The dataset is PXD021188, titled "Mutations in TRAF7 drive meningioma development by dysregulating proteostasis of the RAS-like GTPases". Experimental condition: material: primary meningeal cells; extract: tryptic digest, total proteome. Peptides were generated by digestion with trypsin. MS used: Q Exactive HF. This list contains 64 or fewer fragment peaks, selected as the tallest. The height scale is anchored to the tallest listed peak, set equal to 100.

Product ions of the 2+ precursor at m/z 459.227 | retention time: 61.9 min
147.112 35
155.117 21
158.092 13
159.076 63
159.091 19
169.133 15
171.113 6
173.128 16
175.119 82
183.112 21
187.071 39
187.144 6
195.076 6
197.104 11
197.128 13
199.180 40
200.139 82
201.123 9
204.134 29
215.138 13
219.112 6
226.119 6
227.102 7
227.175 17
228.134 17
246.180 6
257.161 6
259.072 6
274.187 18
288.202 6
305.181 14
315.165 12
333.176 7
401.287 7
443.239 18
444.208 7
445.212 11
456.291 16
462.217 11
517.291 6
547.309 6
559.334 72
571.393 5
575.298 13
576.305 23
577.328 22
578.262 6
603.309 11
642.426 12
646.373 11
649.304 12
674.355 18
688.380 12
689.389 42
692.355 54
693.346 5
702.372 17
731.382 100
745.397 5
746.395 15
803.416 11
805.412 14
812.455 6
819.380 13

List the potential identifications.
#1 GEGDVWVR (prob. 99%)

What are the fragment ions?
| m/z | ion |
|---|---|
| 175.119 | y1 |
| 274.187 | y2 |
| 559.334 | y4 |
| 674.355 | y5 |
| 731.382 | y6 |
| 187.071 | b2 |
| 158.092 | y1-17 |
| 257.161 | y2-17 |
| 443.239 | y3-17 |
| 159.076 | a2 |
| 159.091 | imm(W) |

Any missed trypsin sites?
Missed cleavages: none.

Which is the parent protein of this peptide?
Mothers against decapentaplegic homolog 4 (SMAD4, Q13485), residues 393 to 400.

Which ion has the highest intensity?
The peak at m/z 731.382 belongs to y6, i.e. the last 6 residues (GDVWVR), charge 1+.

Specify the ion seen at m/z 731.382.
Ion y6 is the peak at m/z 731.382: the last 6 residues (GDVWVR), charge 1+.